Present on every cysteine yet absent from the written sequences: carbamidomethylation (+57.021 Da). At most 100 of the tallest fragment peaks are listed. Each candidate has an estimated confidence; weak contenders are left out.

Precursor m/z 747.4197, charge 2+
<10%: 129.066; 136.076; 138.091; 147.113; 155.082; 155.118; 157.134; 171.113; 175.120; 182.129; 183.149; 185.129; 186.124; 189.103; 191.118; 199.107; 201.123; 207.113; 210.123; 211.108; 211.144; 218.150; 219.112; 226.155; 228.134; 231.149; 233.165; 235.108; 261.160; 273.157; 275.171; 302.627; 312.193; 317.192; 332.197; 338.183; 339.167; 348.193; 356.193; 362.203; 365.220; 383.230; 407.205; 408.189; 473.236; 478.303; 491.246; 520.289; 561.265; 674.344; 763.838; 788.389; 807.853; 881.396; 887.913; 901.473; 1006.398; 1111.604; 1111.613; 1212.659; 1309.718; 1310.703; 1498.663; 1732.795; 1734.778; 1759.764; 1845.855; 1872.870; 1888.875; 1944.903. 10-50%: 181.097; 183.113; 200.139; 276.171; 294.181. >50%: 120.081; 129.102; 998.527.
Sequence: AIPTLPINLEDAAR
ID confidence: 99%
Modifications: none
Elemental formula: C66H112N18O21
Bond coverage: 10 of 13
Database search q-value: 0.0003
Protein's organism: Brachypodium distachyon
Peak assignments: y1 = 175.120 | y3 = 317.192 | y5 = 561.265 | y6 = 674.344 | y7 = 788.389 | y8 = 901.473 | y9 = 998.527 | y10 = 1111.613 | y11 = 1212.659 | y12 = 1309.718 | b2 = 185.129 | b4 = 383.230 | b4-H2O = 365.220 | b5-H2O = 478.303 | a2 = 157.134 | internal-IPT-H2O = 294.181 | internal-IPT = 312.193

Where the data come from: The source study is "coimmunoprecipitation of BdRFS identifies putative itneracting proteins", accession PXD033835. Species sampled: Brachypodium distachyon. Sample details: material: leaf; health: healthy; extract: co-immunoprecipitation eluate, in-gel trypsin digest. The digestion used trypsin. Instrument used: Q Exactive HF. Multiply charged fragments may be listed at their singly charged m/z, since the data were charge-deconvoluted.